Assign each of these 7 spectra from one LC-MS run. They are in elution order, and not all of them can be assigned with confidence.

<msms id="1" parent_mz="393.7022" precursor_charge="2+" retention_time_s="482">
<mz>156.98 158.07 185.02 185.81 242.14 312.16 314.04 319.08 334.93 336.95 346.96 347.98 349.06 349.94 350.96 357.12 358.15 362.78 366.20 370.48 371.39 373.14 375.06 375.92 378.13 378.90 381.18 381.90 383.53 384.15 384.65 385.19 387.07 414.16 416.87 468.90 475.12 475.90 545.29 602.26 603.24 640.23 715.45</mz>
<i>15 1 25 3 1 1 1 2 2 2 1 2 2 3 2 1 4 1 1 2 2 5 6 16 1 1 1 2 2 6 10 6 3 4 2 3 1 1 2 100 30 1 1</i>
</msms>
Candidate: ALGGDPEK - fairly confident
Mass error: -2.6 ppm
Identified fragments: 156.98 [a2+], 185.02 [b2+], 358.15 [y7++], 373.14 [y3+], 384.65 [precursor-H2O++], 414.16 [b5+], 602.26 [y6+], 603.24 [y6+ 13C]

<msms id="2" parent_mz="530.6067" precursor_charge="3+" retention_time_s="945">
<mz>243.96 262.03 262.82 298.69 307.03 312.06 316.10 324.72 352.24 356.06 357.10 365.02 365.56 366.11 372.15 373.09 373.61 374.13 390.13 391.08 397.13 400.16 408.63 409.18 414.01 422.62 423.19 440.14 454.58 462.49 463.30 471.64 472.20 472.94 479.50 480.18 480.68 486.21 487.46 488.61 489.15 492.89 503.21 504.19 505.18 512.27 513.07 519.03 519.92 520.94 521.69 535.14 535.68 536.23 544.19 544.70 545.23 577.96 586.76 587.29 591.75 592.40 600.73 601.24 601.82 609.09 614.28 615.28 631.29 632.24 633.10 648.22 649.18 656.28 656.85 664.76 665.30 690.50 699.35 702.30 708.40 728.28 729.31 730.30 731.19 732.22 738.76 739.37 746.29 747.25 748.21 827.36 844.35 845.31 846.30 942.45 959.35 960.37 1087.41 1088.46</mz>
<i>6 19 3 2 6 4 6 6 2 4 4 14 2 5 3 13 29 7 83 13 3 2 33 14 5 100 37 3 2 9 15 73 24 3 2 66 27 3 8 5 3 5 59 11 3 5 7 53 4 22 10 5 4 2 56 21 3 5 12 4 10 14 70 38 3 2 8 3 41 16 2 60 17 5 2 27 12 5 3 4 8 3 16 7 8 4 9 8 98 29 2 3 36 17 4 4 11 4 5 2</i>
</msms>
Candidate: LPNHGEPVDQLQSR - fairly confident or LPNHGEPVNELQSR - doubtful
Mass error: +1.6 ppm
Identified fragments (top candidate): 262.03 [y2+], 372.15 [y3-H2O+], 373.09 [b7++ or y3-NH3+], 390.13 [y3+], 391.08 [y3+ 13C], 422.62 [b8++ or y11+++], 423.19 [y7++], 471.64 [y8++], 480.18 [b9++], 486.21 [y4-NH3+], 503.21 [y4+], 504.19 [y4+ 13C], 544.19 [b10++], 591.75 [b11-H2O++], 600.73 [b11++], 614.28 [y5-NH3+], 615.28 [y5-NH3+ 13C], 631.29 [y5+], 632.24 [y5+ 13C], 648.22 [b6+], 649.18 [b6+ 13C], 664.76 [b12++], 708.40 [b13++], 729.31 [y6-NH3+], 730.30 [y6-NH3+ 13C], 738.76 [y13++], 746.29 [y6+], 747.25 [y6+ 13C], 844.35 [b8+], 942.45 [y8+], 959.35 [b9+], 960.37 [b9+ 13C], 1087.41 [b10+], 1088.46 [b10+ 13C]

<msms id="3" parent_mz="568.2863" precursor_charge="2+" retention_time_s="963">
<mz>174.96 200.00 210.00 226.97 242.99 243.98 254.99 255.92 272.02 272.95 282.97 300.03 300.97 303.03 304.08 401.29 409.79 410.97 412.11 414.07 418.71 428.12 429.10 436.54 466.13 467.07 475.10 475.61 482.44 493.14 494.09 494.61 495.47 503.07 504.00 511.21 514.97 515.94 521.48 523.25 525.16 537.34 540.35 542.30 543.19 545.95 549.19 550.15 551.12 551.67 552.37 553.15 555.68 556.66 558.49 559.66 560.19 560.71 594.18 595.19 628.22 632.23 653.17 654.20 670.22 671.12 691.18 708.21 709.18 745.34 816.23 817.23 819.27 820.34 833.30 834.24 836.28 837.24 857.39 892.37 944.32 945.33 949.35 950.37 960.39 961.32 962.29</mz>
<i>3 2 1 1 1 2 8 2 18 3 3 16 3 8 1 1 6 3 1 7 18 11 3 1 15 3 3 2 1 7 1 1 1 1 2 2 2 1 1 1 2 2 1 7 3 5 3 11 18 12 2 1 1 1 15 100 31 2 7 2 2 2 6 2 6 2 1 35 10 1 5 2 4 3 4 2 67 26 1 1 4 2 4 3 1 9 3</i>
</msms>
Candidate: WLQNQYQR - confident
Mass error: +0.9 ppm
Identified fragments: 174.96 [y1+], 272.02 [a2+], 300.03 [b2+], 303.03 [y2+], 418.71 [y6++], 428.12 [b3+], 429.10 [b3+ 13C], 466.13 [y3+], 467.07 [y3+ 13C], 475.10 [y7++], 525.16 [b4-NH3+], 542.30 [b4+], 560.19 [precursor-NH3++], 594.18 [y4+], 595.19 [y4+ 13C], 653.17 [b5-NH3+], 654.20 [b5-NH3+ 13C], 670.22 [b5+], 671.12 [b5+ 13C], 708.21 [y5+], 709.18 [y5+ 13C], 816.23 [b6-NH3+], 817.23 [b6-NH3+ 13C], 819.27 [y6-NH3+], 820.34 [y6-NH3+ 13C], 833.30 [b6+], 834.24 [b6+ 13C], 836.28 [y6+], 837.24 [y6+ 13C], 944.32 [b7-NH3+], 945.33 [b7-NH3+ 13C], 949.35 [y7+], 950.37 [y7+ 13C], 961.32 [b7+], 962.29 [b7+ 13C]

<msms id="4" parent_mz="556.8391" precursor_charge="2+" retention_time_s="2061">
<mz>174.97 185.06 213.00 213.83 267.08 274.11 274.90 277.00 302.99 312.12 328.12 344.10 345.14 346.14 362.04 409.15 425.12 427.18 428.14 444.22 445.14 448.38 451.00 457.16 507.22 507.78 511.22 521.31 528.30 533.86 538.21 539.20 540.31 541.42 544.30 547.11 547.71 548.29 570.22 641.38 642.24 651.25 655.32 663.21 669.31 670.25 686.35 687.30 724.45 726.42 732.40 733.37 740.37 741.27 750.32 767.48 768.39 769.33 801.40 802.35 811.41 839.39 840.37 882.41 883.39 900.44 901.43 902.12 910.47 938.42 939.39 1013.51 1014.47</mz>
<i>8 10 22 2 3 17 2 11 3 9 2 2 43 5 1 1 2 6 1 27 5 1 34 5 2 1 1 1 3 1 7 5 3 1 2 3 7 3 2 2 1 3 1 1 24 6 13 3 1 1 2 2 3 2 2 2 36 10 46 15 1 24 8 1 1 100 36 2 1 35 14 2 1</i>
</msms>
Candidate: VLVDELVAVR - confident
Mass error: +3.2 ppm
Identified fragments: 174.97 [y1+], 185.06 [a2+], 213.00 [b2+], 274.11 [y2+], 312.12 [b3+], 345.14 [y3+], 444.22 [y4+], 445.14 [y4+ 13C], 451.00 [y8++], 507.22 [y9++], 528.30 [a5+], 538.21 [b5-H2O+], 547.71 [precursor-H2O++], 641.38 [a6+], 651.25 [b6-H2O+], 669.31 [b6+], 670.25 [b6+ 13C], 686.35 [y6+], 687.30 [y6+ 13C], 740.37 [a7+], 768.39 [b7+], 769.33 [b7+ 13C], 801.40 [y7+], 802.35 [y7+ 13C], 839.39 [b8+], 840.37 [b8+ 13C], 900.44 [y8+], 901.43 [y8+ 13C], 938.42 [b9+], 939.39 [b9+ 13C], 1013.51 [y9+], 1014.47 [y9+ 13C]

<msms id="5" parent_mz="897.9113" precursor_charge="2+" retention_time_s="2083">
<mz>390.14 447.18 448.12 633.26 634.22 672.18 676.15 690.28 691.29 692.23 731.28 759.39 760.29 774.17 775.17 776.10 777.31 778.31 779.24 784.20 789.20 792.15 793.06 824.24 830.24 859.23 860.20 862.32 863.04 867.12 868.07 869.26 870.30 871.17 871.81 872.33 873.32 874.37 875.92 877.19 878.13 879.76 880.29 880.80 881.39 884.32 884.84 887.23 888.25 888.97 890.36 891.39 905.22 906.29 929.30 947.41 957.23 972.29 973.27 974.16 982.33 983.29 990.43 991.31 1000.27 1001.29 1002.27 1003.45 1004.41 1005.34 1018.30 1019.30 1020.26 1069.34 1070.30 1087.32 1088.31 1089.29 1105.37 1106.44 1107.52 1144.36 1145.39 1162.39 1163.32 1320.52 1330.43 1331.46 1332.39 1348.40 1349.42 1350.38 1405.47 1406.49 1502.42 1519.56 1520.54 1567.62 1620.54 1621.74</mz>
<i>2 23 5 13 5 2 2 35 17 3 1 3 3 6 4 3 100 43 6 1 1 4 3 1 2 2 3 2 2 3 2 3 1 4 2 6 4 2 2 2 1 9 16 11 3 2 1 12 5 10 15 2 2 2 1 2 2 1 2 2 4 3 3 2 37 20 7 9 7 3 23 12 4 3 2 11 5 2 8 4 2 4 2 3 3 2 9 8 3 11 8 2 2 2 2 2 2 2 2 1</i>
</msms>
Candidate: SDEEIDESISWGGKSR - leaning or SDEEIDESISGWGKSR - doubtful
Identified fragments (top candidate): 390.14 [y3+], 447.18 [y4+], 448.12 [y4+ 13C], 690.28 [y6+], 691.29 [y6+ 13C], 759.39 [y7-H2O+], 777.31 [y7+], 778.31 [y7+ 13C], 872.33 [y8-H2O+], 887.23 [b8-H2O+], 888.25 [b8-H2O+ 13C], 888.97 [precursor-H2O++], 890.36 [y8+], 891.39 [y8+ 13C], 905.22 [b8+], 990.43 [a9+], 1000.27 [b9-H2O+], 1001.29 [b9-H2O+ 13C], 1018.30 [b9+], 1019.30 [b9+ 13C], 1087.32 [b10-H2O+], 1088.31 [b10-H2O+ 13C], 1105.37 [b10+], 1330.43 [b12-H2O+], 1331.46 [b12-H2O+ 13C], 1348.40 [b12+], 1349.42 [b12+ 13C], 1405.47 [b13+], 1406.49 [b13+ 13C]

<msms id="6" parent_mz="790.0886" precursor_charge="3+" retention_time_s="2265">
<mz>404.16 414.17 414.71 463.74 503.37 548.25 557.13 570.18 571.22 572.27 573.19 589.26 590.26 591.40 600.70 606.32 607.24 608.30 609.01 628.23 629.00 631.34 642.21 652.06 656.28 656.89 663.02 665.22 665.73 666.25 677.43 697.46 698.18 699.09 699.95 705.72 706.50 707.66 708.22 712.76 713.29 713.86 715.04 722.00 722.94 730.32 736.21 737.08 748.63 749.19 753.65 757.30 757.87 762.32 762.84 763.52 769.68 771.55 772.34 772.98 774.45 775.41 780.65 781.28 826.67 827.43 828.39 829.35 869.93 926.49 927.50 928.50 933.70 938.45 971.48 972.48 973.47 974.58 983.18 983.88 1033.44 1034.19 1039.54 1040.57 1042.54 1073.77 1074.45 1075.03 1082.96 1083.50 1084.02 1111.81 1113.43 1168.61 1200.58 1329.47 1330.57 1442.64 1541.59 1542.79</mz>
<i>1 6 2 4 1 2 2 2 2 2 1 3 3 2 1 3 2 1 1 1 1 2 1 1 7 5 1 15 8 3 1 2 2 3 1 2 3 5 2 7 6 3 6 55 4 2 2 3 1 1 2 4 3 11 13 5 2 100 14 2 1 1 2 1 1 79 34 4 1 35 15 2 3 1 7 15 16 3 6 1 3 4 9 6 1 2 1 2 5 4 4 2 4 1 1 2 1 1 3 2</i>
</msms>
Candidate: AQEAITHGSFASEIVPVQVTVGK - confident
Mass error: +0.2 ppm
Identified fragments: 414.17 [y8++], 463.74 [y9++], 557.13 [b11++], 665.22 [b13++], 722.00 [b14++], 730.32 [y7+], 762.32 [b15-H2O++], 771.55 [b15++], 827.43 [y8+], 828.39 [y8+ 13C], 926.49 [y9+], 927.50 [y9+ 13C], 933.70 [b18++], 983.18 [b19++], 1033.44 [b20++], 1039.54 [y10+], 1040.57 [y10+ 13C], 1082.96 [b21++], 1113.43 [b11+], 1329.47 [b13+], 1330.57 [b13+ 13C], 1541.59 [b15+]

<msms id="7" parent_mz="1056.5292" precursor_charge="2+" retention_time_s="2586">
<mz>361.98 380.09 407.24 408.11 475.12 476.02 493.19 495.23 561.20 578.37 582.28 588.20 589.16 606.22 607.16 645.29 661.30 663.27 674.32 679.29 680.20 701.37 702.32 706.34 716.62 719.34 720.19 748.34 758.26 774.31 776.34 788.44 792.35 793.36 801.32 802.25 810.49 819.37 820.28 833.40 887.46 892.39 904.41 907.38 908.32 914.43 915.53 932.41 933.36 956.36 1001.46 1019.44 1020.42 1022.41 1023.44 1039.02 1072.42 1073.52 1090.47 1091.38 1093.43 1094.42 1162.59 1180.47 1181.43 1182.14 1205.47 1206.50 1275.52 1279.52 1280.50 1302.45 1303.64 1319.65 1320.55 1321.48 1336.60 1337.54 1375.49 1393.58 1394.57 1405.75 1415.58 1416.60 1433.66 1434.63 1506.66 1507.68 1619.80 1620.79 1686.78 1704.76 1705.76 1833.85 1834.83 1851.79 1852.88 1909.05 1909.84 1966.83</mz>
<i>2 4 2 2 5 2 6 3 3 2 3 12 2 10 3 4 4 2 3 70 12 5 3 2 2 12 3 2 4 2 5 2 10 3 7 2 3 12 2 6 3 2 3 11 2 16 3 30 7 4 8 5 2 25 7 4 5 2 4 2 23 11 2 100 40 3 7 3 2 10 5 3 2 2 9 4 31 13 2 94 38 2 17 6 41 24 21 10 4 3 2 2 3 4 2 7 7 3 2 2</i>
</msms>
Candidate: ISEYLIGGVSADDLPSSFGGK - confident
Mass error: +0.7 ppm
Identified fragments: 408.11 [y4+], 475.12 [b4-H2O+], 476.02 [b4-H2O+ 13C], 493.19 [b4+], 495.23 [y5+], 578.37 [a5+], 582.28 [y6+], 588.20 [b5-H2O+], 589.16 [b5-H2O+ 13C], 606.22 [b5+], 607.16 [b5+ 13C], 661.30 [y7-H2O+], 679.29 [y7+], 680.20 [y7+ 13C], 701.37 [b6-H2O+], 719.34 [b6+], 720.19 [b6+ 13C], 748.34 [a7+], 758.26 [b7-H2O+], 774.31 [y8-H2O+], 776.34 [b7+], 792.35 [y8+], 793.36 [y8+ 13C], 810.49 [y17++], 833.40 [b8+], 904.41 [a9+], 907.38 [y9+], 908.32 [y9+ 13C], 914.43 [b9-H2O+], 915.53 [b9-H2O+ 13C], 932.41 [b9+], 933.36 [b9+ 13C], 956.36 [y19++], 1001.46 [b10-H2O+], 1019.44 [b10+], 1020.42 [b10+ 13C], 1022.41 [y10+], 1023.44 [y10+ 13C], 1072.42 [b11-H2O+], 1090.47 [b11+], 1091.38 [b11+ 13C], 1093.43 [y11+], 1094.42 [y11+ 13C], 1162.59 [y12-H2O+], 1180.47 [y12+], 1181.43 [y12+ 13C], 1205.47 [b12+], 1206.50 [b12+ 13C], 1279.52 [y13+], 1280.50 [y13+ 13C], 1320.55 [b13+], 1321.48 [b13+ 13C], 1336.60 [y14+], 1337.54 [y14+ 13C], 1375.49 [y15-H2O+], 1393.58 [y15+], 1394.57 [y15+ 13C], 1405.75 [a14+], 1415.58 [b14-H2O+], 1416.60 [b14-H2O+ 13C], 1433.66 [b14+], 1434.63 [b14+ 13C], 1506.66 [y16+], 1507.68 [y16+ 13C], 1619.80 [y17+], 1620.79 [y17+ 13C], 1686.78 [b17-H2O+], 1704.76 [b17+], 1833.85 [b18-H2O+], 1834.83 [b18-H2O+ 13C], 1851.79 [b18+], 1852.88 [b18+ 13C]

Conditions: Experimental condition: organism: Homo sapiens; material: blood serum; extract: polymeric IgA1 fraction. Digestion protease: trypsin. Instrument: LTQ Orbitrap Velos. Fragment tolerance: 0.5 m/z.